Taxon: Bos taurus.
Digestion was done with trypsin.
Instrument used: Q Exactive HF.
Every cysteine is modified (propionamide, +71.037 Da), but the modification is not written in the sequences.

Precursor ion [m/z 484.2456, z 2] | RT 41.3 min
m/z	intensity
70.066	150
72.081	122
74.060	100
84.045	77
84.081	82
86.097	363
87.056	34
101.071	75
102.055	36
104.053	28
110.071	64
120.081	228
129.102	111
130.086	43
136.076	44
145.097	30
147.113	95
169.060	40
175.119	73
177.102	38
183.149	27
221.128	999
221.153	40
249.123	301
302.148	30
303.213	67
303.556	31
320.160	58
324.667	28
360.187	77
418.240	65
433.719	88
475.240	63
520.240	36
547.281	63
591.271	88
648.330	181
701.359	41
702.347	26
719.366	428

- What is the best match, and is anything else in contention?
  TFATEDRK
Reliability: 99%

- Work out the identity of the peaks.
  a2 (221.128); y6 (719.366); b2 (249.123); immonium F (120.081); y5 (648.330); y1-H2O (129.102); a1 (74.060); y1 (147.113); y7^2+ (433.719); immonium K-NH3 (84.081); immonium E-H2O (84.045); y6^2+ (360.187); y2 (303.213); y3 (418.240); y4 (547.281); parent-H2O^2+ (475.240); b3 (320.160); y1-NH3 (130.086); y6-H2O (701.359); immonium E (102.055); b3-H2O (302.148); y5^2+ (324.667); y6-NH3 (702.347)

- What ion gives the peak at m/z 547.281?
  m/z 547.281 is y4: the last 4 residues (EDRK), charge 1+.